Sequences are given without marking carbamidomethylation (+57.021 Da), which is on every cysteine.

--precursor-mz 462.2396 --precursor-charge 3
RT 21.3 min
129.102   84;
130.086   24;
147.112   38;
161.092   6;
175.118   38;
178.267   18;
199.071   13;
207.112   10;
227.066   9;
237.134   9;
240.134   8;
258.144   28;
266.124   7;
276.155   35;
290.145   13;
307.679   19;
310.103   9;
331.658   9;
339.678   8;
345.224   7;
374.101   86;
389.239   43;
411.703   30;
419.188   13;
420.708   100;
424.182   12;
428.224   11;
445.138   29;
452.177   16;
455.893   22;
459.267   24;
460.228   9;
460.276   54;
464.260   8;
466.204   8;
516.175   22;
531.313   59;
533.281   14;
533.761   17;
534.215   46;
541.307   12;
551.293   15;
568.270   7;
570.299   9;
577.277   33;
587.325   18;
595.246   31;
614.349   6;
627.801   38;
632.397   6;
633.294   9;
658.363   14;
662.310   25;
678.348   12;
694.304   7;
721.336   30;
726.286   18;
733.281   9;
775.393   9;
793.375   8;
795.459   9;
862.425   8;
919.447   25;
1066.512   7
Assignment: HVVQSISTEQEK [90%]
Formula: C58H97N17O22
Calculated mass: 1383.6994 Da
Bond coverage: 6 of 11
Measured neutral mass: 1383.697 Da
Annotated peaks:
y1-H2O: 129.102
y1-NH3: 130.086
y1: 147.112
b2: 237.134
y2-H2O: 258.144
y2: 276.155
b4: 464.260
b5-H2O: 533.281
b5: 551.293
y6: 721.336
Another precursor seems to contribute: KTSFGSLKDEDR, 3+, precursor 461.57. Ions: y1 175.118, y2 290.145, y3 419.188, y4 534.215, y5 662.310, y6 775.393, y7 862.425, y8 919.447, y9 1066.512

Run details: Recorded for this sample: organism: Papio (baboon). The protein sample was treated with trypsin for digestion. Acquisition details: instrument Orbitrap Fusion Lumos, fragmentation HCD.